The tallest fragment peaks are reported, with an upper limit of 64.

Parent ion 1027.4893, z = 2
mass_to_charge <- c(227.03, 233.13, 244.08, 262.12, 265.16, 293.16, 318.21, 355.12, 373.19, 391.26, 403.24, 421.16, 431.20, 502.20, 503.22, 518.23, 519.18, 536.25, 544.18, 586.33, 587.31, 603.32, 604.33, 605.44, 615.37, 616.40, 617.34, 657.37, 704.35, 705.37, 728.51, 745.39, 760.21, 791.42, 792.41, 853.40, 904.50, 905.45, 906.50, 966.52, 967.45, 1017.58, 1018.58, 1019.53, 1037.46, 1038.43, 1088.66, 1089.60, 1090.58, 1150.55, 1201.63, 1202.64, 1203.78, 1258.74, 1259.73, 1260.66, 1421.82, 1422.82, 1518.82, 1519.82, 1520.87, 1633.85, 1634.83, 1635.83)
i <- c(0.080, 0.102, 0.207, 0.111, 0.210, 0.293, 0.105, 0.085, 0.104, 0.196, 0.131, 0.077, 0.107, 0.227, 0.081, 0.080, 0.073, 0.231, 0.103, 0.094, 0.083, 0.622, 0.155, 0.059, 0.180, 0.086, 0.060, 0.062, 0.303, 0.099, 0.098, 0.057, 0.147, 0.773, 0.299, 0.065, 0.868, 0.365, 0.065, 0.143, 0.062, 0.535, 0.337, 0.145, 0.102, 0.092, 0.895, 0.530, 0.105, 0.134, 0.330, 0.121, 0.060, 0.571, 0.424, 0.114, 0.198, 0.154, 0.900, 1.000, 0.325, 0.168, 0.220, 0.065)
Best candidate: YEQDPYGLAIISTPDESR (99%)
Formula: C90H136N22O33; Monoisotopic mass: 2052.9640 Da; Order taken from the database: Y1-E2, P14-D15, S17-R18
Fragment assignments: 262.12 [y2] | 265.16 [a2] | 293.16 [b2] | 373.19 [y3-H2O] | 391.26 [y3] | 403.24 [b3-H2O] | 421.16 [b3] | 518.23 [b4-H2O] | 536.25 [b4] | 586.33 [y5-NH3] | 603.32 [y5] | 604.33 [y5 13C] | 615.37 [b5-H2O] | 616.40 [b5-H2O 13C] | 704.35 [y6] | 705.37 [y6 13C] | 760.21 [y14++] | 791.42 [y7] | 792.41 [y7 13C] | 853.40 [b7] | 904.50 [y8] | 905.45 [y8 13C] | 966.52 [b8] | 967.45 [b8 13C] | 1017.58 [y9] | 1037.46 [b9] | 1088.66 [y10] | 1089.60 [y10 13C] | 1150.55 [b10] | 1201.63 [y11] | 1202.64 [y11 13C] | 1258.74 [y12] | 1259.73 [y12 13C] | 1421.82 [y13] | 1422.82 [y13 13C] | 1518.82 [y14] | 1519.82 [y14 13C] | 1633.85 [y15]

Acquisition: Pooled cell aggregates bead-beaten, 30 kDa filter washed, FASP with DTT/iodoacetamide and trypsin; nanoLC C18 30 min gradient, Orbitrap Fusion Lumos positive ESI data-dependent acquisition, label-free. Experimental condition: organism: enrichment culture (Acetobacterium wieringae and Comamonas sp.); material: cells; medium: H2/bicarbonate minimal medium; treatment: no isoprene; time: 10 days. The digestion used trypsin. The fragmentation method was HCD, and the measurements were made on Orbitrap Fusion Lumos. The fragment scans are low resolution (about ±0.5 m/z).